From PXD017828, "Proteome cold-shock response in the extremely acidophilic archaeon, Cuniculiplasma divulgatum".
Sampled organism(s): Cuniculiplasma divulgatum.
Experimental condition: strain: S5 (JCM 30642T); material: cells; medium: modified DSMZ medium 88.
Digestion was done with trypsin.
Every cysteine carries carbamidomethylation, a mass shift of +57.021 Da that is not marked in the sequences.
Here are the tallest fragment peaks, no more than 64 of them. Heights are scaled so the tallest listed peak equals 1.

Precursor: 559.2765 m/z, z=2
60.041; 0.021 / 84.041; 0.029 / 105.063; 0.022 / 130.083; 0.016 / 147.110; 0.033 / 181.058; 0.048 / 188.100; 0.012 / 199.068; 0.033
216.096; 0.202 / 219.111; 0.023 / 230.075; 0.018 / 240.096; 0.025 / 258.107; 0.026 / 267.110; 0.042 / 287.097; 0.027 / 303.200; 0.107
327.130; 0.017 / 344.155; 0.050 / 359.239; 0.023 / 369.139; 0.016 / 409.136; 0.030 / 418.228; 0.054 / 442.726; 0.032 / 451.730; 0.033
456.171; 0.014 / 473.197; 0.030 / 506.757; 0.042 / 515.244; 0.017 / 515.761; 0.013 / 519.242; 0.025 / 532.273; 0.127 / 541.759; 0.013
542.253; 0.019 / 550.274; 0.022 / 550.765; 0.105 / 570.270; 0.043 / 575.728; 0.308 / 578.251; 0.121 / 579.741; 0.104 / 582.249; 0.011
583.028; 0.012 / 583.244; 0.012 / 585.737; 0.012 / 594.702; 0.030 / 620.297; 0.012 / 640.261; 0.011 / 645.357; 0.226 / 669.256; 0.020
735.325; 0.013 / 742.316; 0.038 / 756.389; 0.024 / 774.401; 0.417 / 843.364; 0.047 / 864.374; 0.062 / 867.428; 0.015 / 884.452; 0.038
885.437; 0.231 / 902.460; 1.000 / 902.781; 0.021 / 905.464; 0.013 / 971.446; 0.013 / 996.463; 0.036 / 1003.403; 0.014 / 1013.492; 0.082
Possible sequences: {"SQQELNDGVK": "99%"}
Mods: none; Calculated mass: 1116.5411 Da; Mass error: -2.4 ppm; Share of listed intensity explained: 70%; Bond coverage: 8 of 9; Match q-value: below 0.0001; From protein: Succinate--CoA ligase [ADP-forming] subunit beta (sucC, A0A1N5VES4); Position in protein: 60-69; Observed mass: 1116.538 Da; Stretches of unproven order: G8-V9
Peak identities: {"y1": 147.110, "a2": 188.100, "b2-NH3": 199.068, "b2": 216.096, "int. ND": 230.075, "int. QE-H2O": 240.096, "int. QE": 258.107, "int. NDG": 287.097, "y3": 303.200, "b3-NH3": 327.130, "b3": 344.155, "y4": 418.228, "y8-H2O²⁺": 442.726, "y8²⁺": 451.730, "b4-NH3": 456.171, "b4": 473.197, "y9-H2O²⁺": 506.757, "y5-NH3": 515.244, "y9²⁺": 515.761, "y5": 532.273, "prec-H2O²⁺": 550.274, "prec-NH3²⁺": 550.765, "y6": 645.357, "y7-H2O": 756.389, "y7": 774.401, "y8-H2O": 884.452, "y8-NH3": 885.437, "y8": 902.460, "b9": 971.446, "y9-NH3": 1013.492}